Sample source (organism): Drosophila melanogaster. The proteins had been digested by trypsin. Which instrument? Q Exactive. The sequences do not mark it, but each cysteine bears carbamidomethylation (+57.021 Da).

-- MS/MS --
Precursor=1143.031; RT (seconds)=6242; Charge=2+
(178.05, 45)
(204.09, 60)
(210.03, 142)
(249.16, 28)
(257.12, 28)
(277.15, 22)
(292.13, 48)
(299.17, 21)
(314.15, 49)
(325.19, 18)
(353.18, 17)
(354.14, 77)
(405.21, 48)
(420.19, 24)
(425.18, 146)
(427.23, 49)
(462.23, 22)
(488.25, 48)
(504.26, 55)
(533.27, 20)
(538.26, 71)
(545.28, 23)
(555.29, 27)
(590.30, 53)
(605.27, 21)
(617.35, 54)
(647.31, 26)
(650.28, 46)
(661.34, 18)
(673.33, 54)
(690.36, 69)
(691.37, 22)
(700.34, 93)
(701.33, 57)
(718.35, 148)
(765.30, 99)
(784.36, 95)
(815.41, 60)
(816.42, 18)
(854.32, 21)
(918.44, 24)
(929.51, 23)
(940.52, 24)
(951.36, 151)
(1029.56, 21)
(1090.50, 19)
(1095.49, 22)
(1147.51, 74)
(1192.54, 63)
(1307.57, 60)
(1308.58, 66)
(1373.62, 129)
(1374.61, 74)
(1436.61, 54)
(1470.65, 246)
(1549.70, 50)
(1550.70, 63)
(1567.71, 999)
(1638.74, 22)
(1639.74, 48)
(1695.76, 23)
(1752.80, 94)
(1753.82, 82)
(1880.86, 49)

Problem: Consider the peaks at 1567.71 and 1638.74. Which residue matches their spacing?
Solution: Observed 71.03, residue mass 71.04, matched to alanine (A).

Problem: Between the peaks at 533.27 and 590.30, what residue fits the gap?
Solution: The residue matching the gap of 57.03 is glycine (G), residue mass 57.02.

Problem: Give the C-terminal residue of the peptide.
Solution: L/I, that is, leucine or isoleucine.

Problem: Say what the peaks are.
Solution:
504.26,y(4)
617.35,y(5) +L
918.44,y(8) +DAD
1090.50,y(10) +GD
1147.51,y(11) +G
1373.62,y(13) +PE
1470.65,y(14) +P
1567.71,y(15) +P
784.36,y(15)++
1638.74,y(16) +A
1695.76,y(17) +G
1752.80,y(18) +G
1880.86,y(20) +GA
277.15,b(2) +LY
405.21,b(3) +Q
462.23,b(4) +G
533.27,b(5) +A
590.30,b(6) +G
647.31,b(7) +G
718.35,b(8) +A
815.41,b(9) +P
1549.70,y(15)-H2O
1550.70,y(15)-NH3
700.34,b(8)-H2O
701.33,b(8)-NH3
249.16,a(2)
690.36,a(8)
257.12,int QGA
292.13,int YQ
314.15,int QGAG
420.19,int YQGA

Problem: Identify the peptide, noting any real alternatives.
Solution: LYQGAGGAPPPEGGDDADLKDEL
P(correct): 0.99
Alternative assignments: none

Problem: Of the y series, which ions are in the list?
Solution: y4, y5, y8, y10, y11, y13, y14, y15, y16, y17, y18 and y20.

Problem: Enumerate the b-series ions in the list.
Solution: b2, b3, b4, b5, b6, b7, b8 and b9.

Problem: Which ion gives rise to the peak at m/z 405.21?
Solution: That's b(3) at m/z 405.21, in other words the first 3 residues (LYQ), charge 1+.

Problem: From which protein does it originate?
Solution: Endoplasmic reticulum chaperone BiP (Hsc70-3, P29844), residues 634 to 656.